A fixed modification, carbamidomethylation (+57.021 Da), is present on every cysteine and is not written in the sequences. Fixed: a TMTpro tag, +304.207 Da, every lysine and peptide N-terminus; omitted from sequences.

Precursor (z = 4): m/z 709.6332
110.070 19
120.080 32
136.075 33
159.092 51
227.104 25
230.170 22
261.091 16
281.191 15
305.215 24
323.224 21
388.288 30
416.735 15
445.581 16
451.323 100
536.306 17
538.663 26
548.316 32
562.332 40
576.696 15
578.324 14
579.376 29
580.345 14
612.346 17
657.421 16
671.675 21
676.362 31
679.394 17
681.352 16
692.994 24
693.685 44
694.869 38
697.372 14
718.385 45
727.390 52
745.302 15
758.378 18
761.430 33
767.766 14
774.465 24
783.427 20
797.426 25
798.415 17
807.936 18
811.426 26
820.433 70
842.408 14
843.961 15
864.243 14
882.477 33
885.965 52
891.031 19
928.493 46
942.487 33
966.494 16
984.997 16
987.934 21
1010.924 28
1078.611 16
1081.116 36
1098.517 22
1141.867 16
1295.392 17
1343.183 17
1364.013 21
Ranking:
1. ENDKQETWMLMELQK [confident, 99%]
Mods: only the fixed ones
Formula: C106[13C]21H206N24[15N]6O37S2
Precursor mass error: -3.2 ppm
Matched intensity: 34%
Bonds covered: 8 of 14
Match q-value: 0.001
Protein match: Desmoplakin (DSP, P15924)
Residues: 660-674
Organism: Homo sapiens
Observed mass: 2834.504 Da
Peak assignments:
imm. W	159.092
cleaved tag	305.215
y_1	451.323
b_4++	548.316
y_2	579.376
b_5++	612.346
b_7-H2O++	718.385
b_7++	727.390
y_10-NH3++	798.415
b_8-H2O++	811.426
b_8++	820.433
b_9++	885.965
b_10++	942.487
b_4-NH3	1078.611

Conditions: Derived from Homo sapiens. Sample details: run type: fraction series; material: spinal cord tissue; extract: high-pH reversed-phase peptide fraction; fraction: 86. Proteolysis: trypsin. Run on Orbitrap Astral, fragmented with HCD.